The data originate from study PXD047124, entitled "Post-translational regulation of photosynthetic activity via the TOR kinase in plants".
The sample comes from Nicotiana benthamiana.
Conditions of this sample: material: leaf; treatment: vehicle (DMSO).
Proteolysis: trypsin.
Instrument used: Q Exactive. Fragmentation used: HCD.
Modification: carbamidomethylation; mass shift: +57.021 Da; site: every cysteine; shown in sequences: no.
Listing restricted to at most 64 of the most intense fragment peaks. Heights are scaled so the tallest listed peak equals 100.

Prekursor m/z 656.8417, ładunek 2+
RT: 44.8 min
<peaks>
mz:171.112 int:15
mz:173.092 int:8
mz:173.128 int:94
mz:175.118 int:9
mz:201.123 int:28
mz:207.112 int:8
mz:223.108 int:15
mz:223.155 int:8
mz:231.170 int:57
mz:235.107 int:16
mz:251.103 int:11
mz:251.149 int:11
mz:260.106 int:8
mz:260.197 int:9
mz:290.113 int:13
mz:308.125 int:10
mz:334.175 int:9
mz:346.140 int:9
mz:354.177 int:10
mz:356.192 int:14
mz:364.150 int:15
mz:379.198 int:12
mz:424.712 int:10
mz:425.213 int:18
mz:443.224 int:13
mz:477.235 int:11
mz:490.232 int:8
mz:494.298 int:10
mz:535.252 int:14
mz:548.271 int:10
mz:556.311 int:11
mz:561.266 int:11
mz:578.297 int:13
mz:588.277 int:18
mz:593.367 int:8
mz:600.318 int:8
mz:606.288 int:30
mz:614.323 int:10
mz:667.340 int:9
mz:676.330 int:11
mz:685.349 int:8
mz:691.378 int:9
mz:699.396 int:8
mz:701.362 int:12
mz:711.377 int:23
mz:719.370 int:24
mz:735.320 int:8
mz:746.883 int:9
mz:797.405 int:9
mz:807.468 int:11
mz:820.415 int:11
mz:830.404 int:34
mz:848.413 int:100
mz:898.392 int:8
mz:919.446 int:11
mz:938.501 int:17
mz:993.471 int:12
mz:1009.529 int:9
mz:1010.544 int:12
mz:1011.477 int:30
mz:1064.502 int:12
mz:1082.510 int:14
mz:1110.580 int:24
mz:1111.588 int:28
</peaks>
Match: YSGVGAAIEYAVL (0.99)
Error: -1.7 ppm
Share of listed intensity explained: 46%
Backbone bonds with an ion: 8 of 12
Measured neutral mass: 1311.669 Da
Peptide ends: one end was not made by the enzyme
Residues whose order the peaks leave open: Y1-S2, V4-A6, V12-L13
Identified fragments: 231.170 y2+ | 251.103 b2+ | 308.125 b3+ | 535.252 b6+ | 606.288 b7+ | 719.370 b8+ | 848.413 b9+ | 1011.477 b10+ | 1082.510 b11+ | 290.113 b3-H2O+ | 588.277 b7-H2O+ | 701.362 b8-H2O+ | 830.404 b9-H2O+ | 993.471 b10-H2O+ | 1064.502 b11-H2O+ | 223.108 a2+ | 578.297 a7+ | 691.378 a8+ | 820.415 a9+ | 334.175 int(YAV) | 346.140 int(EYA-H2O) | 364.150 int(EYA) | 477.235 int(AIEY)